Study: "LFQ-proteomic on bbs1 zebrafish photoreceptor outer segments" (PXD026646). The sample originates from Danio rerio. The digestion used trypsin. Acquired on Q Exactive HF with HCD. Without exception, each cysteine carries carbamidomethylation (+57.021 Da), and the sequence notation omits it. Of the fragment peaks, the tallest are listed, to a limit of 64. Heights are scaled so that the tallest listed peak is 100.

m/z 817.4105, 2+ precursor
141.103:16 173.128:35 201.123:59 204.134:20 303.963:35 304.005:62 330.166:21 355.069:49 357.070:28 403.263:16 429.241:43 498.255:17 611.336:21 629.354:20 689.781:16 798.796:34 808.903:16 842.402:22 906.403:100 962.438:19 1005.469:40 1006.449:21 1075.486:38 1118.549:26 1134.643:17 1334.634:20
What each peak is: y2 +GK = 204.134; y4 +PQ = 429.241; y8 = 906.403; y9 +V = 1005.469; y10 +L = 1118.549; y12 +TD = 1334.634; b2 +SI = 201.123; b6 = 629.354; y8-CH4SO = 842.402; b5-H2O = 498.255; b6-H2O = 611.336; a2 = 173.128; prec-NH3^2 = 808.903; int(TDL) = 330.166
Putative IDs:
1. SIVTDLVSQM(+15.99)DPQGK (confident)
Modified residues: oxidation on M10 | Elemental formula: C68H116N18O26S | Calculated monoisotopic mass: 1632.8029 Da | Precursor mass error: +2.2 ppm | Bond coverage: 7 of 14 | Protein: Dynamin-like GTPase OPA1, mitochondrial (opa1, Q5U3A7) | Location: 452-466 | Organism: Danio rerio | Neutral mass: 1632.806 Da